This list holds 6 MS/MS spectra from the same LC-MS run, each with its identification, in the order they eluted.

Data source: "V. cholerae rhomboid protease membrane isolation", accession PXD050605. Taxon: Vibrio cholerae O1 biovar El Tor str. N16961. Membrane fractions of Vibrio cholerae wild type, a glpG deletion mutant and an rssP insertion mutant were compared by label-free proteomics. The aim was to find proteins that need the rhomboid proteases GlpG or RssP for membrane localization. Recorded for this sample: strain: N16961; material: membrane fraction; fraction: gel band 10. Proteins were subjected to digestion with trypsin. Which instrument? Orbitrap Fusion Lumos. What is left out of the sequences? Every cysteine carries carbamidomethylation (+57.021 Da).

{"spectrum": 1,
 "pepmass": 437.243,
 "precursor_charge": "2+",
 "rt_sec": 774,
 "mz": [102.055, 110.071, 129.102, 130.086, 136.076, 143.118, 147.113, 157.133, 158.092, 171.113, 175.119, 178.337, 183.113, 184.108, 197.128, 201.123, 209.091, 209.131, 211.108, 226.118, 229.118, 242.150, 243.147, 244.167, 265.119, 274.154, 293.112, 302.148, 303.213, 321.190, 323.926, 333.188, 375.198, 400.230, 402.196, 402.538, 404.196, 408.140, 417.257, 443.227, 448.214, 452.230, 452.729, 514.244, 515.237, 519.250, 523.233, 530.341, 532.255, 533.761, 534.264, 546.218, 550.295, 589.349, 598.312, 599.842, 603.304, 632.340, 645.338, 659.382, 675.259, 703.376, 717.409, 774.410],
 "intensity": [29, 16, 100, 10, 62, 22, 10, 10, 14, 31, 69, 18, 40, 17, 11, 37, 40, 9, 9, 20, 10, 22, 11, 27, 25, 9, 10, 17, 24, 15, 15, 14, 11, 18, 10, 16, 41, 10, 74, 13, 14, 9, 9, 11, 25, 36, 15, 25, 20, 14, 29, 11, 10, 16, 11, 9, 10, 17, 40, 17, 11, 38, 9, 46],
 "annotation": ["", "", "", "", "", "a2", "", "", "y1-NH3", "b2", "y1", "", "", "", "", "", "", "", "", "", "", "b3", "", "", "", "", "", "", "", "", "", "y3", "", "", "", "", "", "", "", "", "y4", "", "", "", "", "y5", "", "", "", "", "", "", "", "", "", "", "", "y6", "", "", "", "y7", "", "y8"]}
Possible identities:
#1 VAALADSAR (99%)
PTMs: none
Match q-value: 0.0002
Protein: Large ribosomal subunit protein uL18 (rplR, Q9KP00)
Order not fixed by the main ion series: S7-A8

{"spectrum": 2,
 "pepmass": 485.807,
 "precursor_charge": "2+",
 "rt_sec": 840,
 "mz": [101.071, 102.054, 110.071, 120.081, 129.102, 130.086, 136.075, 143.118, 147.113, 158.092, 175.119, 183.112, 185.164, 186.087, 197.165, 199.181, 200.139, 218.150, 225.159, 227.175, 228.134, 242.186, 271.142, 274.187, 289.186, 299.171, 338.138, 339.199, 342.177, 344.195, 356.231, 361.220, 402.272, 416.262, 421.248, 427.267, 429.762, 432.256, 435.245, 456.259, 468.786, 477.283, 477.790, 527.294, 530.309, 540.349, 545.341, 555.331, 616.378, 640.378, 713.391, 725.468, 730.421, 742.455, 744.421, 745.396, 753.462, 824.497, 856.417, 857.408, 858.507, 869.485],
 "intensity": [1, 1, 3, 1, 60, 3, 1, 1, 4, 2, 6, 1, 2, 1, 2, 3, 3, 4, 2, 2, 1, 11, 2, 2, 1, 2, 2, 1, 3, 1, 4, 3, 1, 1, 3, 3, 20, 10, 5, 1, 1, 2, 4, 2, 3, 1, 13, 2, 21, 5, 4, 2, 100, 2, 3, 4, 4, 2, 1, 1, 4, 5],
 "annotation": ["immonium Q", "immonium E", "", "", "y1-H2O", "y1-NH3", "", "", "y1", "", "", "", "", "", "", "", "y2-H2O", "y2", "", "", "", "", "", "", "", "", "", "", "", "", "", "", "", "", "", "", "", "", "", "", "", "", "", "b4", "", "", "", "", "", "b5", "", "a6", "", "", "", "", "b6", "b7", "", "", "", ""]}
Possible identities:
#1 RQEILIAK (90%)
PTMs: none
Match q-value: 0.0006
Protein: Fatty acid metabolism regulator protein (fadR, Q9KQU8)
Order not fixed by the main ion series: R1-I4
Probably mixed in: LKNALASVR, 2+, precursor 486.30. Ions: y1 175.119, b2 242.186, y2 274.187, b3 356.231, y3 361.220, b4 427.267, y4 432.256, b5 540.349, y5 545.341, y6 616.378, y7 730.421

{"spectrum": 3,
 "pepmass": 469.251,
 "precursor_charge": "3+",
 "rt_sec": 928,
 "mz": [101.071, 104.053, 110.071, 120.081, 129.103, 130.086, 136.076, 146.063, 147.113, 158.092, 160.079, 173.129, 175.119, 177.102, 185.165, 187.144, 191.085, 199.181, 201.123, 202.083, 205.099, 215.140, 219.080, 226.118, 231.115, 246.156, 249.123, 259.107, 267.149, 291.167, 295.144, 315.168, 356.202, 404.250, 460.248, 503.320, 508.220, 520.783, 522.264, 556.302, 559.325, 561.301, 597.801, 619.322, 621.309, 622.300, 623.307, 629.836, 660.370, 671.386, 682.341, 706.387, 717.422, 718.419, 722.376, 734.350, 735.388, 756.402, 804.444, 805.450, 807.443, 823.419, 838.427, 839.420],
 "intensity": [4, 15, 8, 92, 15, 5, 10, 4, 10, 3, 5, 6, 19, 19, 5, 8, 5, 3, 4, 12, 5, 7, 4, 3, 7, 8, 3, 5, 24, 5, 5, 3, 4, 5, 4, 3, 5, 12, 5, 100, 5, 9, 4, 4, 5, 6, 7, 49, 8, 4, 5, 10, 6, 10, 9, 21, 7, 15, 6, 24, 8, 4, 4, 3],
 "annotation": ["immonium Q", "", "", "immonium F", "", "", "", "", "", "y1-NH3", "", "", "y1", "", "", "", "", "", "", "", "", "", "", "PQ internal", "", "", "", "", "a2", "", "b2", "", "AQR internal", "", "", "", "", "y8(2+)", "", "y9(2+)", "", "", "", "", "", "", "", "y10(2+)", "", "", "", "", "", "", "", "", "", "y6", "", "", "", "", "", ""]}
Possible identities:
#1 FFAQRPQVQER (99%)
PTMs: none
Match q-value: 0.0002
Protein: GTP cyclohydrolase 1 (folE, Q9KLX5)
Order not fixed by the main ion series: Q4-R5, P6-E10

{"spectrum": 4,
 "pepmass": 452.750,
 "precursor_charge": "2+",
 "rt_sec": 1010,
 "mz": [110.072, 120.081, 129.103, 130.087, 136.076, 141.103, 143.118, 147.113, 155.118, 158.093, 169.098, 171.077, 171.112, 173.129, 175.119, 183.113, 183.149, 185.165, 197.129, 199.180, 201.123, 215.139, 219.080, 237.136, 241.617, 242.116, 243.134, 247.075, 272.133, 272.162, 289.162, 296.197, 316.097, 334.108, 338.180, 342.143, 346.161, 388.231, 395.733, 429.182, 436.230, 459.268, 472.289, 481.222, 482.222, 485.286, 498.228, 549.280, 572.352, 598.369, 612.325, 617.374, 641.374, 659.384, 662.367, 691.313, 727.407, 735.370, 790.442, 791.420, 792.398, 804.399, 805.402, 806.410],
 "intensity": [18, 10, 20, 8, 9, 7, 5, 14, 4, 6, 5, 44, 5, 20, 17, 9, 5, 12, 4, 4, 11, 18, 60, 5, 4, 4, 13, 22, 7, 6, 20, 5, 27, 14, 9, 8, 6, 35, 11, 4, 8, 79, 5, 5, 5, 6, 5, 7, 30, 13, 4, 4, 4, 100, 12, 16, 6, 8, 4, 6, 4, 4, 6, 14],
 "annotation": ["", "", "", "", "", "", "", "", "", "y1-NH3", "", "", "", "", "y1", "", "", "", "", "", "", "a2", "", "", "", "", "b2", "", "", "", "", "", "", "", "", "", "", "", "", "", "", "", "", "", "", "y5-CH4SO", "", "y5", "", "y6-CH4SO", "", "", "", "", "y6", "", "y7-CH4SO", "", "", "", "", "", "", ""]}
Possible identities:
#1 LELAM[+15.9949]VGR (85%)
#2 another sequence or form (15%)
PTMs: oxidation on M5
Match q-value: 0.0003
Protein: T-protein (VC_0696, Q9KU33)
Order not fixed by the main ion series: L1-E2, A4-G7

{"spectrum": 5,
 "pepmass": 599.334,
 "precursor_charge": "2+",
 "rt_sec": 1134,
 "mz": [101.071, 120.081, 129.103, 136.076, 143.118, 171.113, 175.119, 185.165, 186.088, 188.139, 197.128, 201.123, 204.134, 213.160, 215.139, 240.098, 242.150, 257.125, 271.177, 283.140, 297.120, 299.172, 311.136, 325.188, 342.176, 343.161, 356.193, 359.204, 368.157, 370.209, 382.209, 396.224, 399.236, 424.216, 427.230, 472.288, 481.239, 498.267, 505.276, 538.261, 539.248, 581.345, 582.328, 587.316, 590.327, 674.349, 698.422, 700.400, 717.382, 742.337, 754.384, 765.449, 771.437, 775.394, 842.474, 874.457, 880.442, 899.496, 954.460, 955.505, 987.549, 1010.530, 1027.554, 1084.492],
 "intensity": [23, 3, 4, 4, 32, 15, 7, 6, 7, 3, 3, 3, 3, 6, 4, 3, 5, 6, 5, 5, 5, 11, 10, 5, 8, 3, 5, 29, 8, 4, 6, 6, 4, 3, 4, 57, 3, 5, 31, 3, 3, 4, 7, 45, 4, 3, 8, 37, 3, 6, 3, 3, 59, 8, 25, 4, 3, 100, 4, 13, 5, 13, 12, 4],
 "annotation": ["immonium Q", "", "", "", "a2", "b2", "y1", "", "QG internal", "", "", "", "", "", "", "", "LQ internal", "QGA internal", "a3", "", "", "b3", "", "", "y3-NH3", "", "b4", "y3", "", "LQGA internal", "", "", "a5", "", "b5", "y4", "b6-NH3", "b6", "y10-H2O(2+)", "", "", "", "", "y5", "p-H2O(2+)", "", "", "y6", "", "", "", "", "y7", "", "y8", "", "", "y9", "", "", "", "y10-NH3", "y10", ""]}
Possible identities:
#1 GLQGAAIDLPSR (99%)
PTMs: none
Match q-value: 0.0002
Protein: 3'3'-cGAMP-specific phosphodiesterase 1 (VC_A0681, Q9KLR1)
Order not fixed by the main ion series: G1-L2, P10-S11

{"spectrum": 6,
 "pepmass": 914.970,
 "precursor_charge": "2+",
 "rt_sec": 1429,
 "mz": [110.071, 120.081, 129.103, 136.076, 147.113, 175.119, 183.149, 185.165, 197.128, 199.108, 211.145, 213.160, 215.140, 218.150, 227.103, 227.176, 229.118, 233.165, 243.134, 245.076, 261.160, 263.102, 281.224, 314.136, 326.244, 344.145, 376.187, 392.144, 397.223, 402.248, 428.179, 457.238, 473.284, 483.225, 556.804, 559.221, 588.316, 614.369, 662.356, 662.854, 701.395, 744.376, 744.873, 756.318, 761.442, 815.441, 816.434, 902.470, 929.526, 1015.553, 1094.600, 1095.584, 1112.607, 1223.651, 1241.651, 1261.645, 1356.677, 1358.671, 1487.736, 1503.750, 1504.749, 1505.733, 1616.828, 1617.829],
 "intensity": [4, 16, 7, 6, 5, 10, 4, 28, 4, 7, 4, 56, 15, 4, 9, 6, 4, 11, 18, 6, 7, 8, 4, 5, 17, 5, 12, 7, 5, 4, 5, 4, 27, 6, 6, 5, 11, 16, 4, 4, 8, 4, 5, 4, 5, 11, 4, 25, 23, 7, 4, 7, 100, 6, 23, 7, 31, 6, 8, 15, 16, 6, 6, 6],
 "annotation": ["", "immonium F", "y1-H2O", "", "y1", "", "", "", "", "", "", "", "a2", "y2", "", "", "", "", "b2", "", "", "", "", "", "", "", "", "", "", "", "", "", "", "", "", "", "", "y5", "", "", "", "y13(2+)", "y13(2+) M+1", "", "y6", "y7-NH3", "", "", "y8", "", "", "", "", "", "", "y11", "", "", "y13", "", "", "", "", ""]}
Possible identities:
#1 ELVPESNMPAFPWLAK (99%)
PTMs: none
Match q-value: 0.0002
Protein: Cytochrome c oxidase, subunit CcoO (VC_1441, Q9KS20)
Order not fixed by the main ion series: E1-L2, P4-E5, S6-M8, P9-A10, P12-L14